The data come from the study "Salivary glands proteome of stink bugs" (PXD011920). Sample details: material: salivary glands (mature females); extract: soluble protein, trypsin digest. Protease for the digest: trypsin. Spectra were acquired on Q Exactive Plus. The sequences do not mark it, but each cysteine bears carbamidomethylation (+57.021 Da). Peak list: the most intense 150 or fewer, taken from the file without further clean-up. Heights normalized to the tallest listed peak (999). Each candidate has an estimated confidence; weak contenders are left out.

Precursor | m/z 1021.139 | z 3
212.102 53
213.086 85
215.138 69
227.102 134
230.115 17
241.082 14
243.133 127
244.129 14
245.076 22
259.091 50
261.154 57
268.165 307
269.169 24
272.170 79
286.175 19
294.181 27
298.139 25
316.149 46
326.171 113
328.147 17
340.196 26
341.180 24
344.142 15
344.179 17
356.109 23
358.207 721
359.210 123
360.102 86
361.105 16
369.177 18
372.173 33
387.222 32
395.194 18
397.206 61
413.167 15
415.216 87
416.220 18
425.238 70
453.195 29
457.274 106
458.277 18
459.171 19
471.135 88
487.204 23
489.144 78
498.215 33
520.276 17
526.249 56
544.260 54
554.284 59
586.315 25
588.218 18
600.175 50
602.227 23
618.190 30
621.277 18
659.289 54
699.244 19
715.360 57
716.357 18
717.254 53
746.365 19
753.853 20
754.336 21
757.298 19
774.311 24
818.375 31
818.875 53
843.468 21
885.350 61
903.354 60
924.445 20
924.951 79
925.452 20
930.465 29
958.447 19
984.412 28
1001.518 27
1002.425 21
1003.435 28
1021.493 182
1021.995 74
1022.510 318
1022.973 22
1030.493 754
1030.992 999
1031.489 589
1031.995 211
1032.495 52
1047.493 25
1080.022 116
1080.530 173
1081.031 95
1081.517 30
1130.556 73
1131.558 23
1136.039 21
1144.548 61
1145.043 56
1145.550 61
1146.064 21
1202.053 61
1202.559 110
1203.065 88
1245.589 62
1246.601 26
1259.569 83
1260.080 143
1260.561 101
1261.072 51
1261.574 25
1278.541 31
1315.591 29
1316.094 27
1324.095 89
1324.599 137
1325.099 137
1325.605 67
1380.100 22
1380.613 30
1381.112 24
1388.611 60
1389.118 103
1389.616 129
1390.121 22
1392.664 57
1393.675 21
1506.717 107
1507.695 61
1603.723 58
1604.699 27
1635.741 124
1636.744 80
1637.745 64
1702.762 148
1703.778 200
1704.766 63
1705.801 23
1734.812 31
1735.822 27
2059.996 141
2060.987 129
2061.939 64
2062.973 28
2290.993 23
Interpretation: ATIEEDDEVPDLVENFDEASKEEVPNK (99%)
Elemental formula: C130H201N31O54
Calculated monoisotopic mass: 3060.3935 Da
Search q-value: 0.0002
Residues the ladder does not order: A1-I3, P10-D11, A19-K21, N26-K27
Peak labels: int(PN) (212.10), int(PD) (213.09), int(TI) (215.14), int(EE-H2O) (241.08), int(IE) (243.13), y2-NH3+ (244.13), int(ED) (245.08), int(EE) (259.09), y2+ (261.15), b3-H2O+ (268.17), b3-H2O+ isotope (269.17), b3+ (286.18), int(EVP) (326.17), y3-H2O+ (340.20), y3-NH3+ (341.18), int(DEV) (344.14), int(TIE) (344.18), y3+ (358.21), y3+ isotope (359.21), int(EDD) (360.10), int(EDD) isotope (361.11), int(IEE) (372.17), a4+ (387.22), b4-H2O+ (397.21), b4+ (415.22), b4+ isotope (416.22), int(VPDL) (425.24), y4+ (457.27), y4+ isotope (458.28), int(DDEV) (459.17), int(IEED) (487.20), int(EEDD) (489.14), b5-H2O+ (526.25), b5+ (544.26), y5+ (586.32), b6+ (659.29), y6+ (715.36), y6+ isotope (716.36), y13++ (753.85), b7+ (774.31), y14++ (818.38), y14++ isotope (818.88), b8-H2O+ (885.35), b8+ (903.35), y16++ (924.45), b9-H2O+ (984.41), y9+ (1001.52), b9+ (1002.43), y18++ (1030.49), y18++ isotope (1030.99), y18++ 2nd isotope (1031.49), y18++ 3rd isotope (1032.00), y19++ (1080.02), y19++ isotope (1080.53), y19++ 2nd isotope (1081.03), y10+ (1130.56), y10+ isotope (1131.56), y20-NH3++ (1136.04), y20++ (1144.55), y20++ isotope (1145.04), y20++ 2nd isotope (1145.55), y21++ (1202.05), y21++ isotope (1202.56), y21++ 2nd isotope (1203.07), y11+ (1245.59), y11+ isotope (1246.60), y22++ (1259.57), y22++ isotope (1260.08), y23-NH3++ (1315.59), y23-NH3++ isotope (1316.09), y23++ (1324.10), y23++ isotope (1324.60), y23++ 2nd isotope (1325.10), y23++ 3rd isotope (1325.61), y24-NH3++ (1380.10), y24-NH3++ isotope (1380.61), y24-NH3++ 2nd isotope (1381.11), y24++ (1388.61), y24++ isotope (1389.12), y24++ 2nd isotope (1389.62), y24++ 3rd isotope (1390.12), y12+ (1392.66), y12+ isotope (1393.68), y13+ (1506.72), y14+ (1635.74), y14+ isotope (1636.74), y14+ 2nd isotope (1637.75), y15+ (1734.81), y15+ isotope (1735.82), y18+ (2060.00), y18+ isotope (2060.99)